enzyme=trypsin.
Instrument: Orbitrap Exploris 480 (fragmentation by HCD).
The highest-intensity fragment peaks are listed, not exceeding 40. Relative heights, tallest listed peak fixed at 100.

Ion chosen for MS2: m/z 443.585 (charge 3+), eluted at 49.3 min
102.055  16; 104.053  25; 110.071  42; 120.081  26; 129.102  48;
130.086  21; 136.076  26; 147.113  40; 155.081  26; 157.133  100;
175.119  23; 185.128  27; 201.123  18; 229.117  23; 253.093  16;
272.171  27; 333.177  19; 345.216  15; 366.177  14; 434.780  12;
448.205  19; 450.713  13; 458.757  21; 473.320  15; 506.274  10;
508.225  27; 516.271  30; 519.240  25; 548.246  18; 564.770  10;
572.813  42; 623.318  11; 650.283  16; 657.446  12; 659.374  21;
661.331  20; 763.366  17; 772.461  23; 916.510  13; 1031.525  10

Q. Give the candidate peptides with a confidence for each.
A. AILDGSIDKAPTK (prob. 99%)

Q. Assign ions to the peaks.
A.
129.102,y1-H2O
130.086,y1-NH3
147.113,y1
157.133,a2
185.128,b2
345.216,y3
458.757,y9(2+)
516.271,y10(2+)
572.813,y11(2+)
659.374,y6
772.461,y7
916.510,y9
1031.525,y10

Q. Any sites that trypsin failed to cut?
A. 1, after K9.